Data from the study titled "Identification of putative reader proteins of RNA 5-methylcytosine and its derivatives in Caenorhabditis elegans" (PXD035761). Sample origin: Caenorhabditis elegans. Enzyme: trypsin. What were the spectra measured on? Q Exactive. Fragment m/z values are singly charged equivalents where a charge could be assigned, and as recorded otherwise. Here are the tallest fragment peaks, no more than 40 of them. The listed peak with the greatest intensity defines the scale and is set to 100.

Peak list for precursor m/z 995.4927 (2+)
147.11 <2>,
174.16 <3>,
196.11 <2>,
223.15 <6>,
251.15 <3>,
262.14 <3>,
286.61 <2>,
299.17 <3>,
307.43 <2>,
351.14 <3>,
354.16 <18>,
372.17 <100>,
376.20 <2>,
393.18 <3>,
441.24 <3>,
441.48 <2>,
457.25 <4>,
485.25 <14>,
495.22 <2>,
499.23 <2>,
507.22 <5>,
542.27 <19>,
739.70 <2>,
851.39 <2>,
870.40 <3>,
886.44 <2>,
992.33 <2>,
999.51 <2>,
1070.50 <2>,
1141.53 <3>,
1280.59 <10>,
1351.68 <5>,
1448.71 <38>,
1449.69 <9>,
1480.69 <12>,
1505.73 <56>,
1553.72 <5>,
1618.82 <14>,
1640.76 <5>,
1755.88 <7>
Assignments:
m/z 147.11: y1
m/z 262.14: y2
m/z 393.18: y3
m/z 507.22: y4
m/z 870.40: y7
m/z 1141.53: y10
m/z 1448.71: y13
m/z 1505.73: y14
m/z 1618.82: y15
m/z 1755.88: y16
m/z 372.17: b3
m/z 485.25: b4
m/z 542.27: b5
m/z 354.16: b3-18
m/z 223.15: int. HI-28
m/z 251.15: int. HI
Possible peptides:
#1 AYHIGPPLAAESYLNMDK (confidence 99%)
Mods: none
Monoisotopic mass: 1988.9666 Da
Precursor error: +2.1 ppm
Intensity explained: 76%
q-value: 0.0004
From protein: Methylcrotonoyl-CoA carboxylase subunit alpha, mitochondrial (mccc-1, O45430)
Position in protein: 65-82
Species: Caenorhabditis elegans
Precursor neutral mass: 1988.971 Da